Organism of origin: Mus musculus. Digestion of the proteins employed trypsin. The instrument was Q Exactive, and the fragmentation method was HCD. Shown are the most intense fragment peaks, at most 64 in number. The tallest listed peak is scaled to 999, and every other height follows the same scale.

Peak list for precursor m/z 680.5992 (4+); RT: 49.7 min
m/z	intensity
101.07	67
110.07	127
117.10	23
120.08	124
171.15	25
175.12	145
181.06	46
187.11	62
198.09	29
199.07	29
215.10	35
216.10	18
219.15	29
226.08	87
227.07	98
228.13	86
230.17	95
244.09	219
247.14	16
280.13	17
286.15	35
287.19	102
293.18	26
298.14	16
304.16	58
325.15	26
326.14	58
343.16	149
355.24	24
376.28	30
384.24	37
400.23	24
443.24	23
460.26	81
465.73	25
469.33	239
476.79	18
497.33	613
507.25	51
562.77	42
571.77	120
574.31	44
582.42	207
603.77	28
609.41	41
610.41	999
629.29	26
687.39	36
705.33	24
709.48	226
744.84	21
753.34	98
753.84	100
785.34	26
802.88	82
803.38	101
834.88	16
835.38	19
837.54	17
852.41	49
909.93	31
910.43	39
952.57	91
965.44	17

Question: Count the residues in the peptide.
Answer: 21 residues long.

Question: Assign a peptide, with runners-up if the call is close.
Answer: [TMT6plex]-GPLLVQDVVFTDEM[Oxidation]AHFDRER (confidence 99%)

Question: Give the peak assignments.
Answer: imm Q 101.07, imm H 110.07, imm F 120.08, y1 175.12, int DV-CO 187.11, int DV 215.10, int QD-CO 216.10, int VF-CO 219.15, int VQ 228.13, tag ion 230.17, int QD 244.09, int VF 247.14, y2-H2O 286.15, b1 287.19, y2 304.16, int VQD 343.16, b2 384.24, y3-NH3 443.24, y3 460.26, y7 2+ 465.73, a3 469.33, b3 497.33, y9-CH4SO 2+ 571.77, a4 582.42, y9 2+ 603.77, b4 610.41, y5-NH3 705.33, b5 709.48, y12-CH4SO 2+ 753.34, y12-CH4SO 2+ iso1 753.84, y12 2+ 785.34, y13-CH4SO 2+ 802.88, y13-CH4SO 2+ iso1 803.38, y13 2+ 834.88, y13 2+ iso1 835.38, b6 837.54, b7 952.57

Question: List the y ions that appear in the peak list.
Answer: y1, y2, y3, y7, y9, y12 and y13.

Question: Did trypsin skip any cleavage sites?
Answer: 1 altogether: after R19.

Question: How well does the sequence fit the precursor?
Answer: Theoretical m/z = 680.5982, thus error = +1.4 ppm.

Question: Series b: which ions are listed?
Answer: b1, b2, b3, b4, b5, b6 and b7.